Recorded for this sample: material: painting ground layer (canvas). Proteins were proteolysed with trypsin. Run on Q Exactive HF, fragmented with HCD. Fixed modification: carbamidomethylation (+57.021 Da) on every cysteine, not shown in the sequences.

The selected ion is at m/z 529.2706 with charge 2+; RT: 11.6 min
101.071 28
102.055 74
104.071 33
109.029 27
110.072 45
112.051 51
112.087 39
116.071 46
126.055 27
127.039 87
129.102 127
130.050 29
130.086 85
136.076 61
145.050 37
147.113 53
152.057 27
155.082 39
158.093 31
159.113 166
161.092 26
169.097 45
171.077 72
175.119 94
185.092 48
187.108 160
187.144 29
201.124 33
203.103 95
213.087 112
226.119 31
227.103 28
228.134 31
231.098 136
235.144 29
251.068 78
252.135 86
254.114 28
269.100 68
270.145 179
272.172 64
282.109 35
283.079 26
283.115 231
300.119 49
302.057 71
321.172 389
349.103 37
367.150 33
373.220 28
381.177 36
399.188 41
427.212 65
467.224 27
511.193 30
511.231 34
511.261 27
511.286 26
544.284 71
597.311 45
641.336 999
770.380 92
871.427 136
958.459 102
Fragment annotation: 175.119 is y1; 272.172 is y2; 373.220 is y3; 544.284 is y5; 641.336 is y6; 321.172 is y6(2+); 770.380 is y7; 871.427 is y8; 958.459 is y9; 187.108 is b2; 158.093 is y1-NH3; 427.212 is y8-H2O(2+); 169.097 is b2-H2O; 270.145 is b3-H2O; 399.188 is b4-H2O; 159.113 is a2; 155.082 is internal PG; 203.103 is internal TE-CO; 213.087 is internal TE-H2O; 227.103 is internal EP; 231.098 is internal TE; 467.224 is internal PGNTP; 102.055 is Imm-E; 112.087 is Imm-R-NH3
Plausible peptides:
1) VSTEPGNTPR, confident
Molecular formula: C43H72N14O17 | Precursor error: +6.3 ppm | Measured neutral mass: 1056.527 Da | Residues the ladder does not order: G6-N7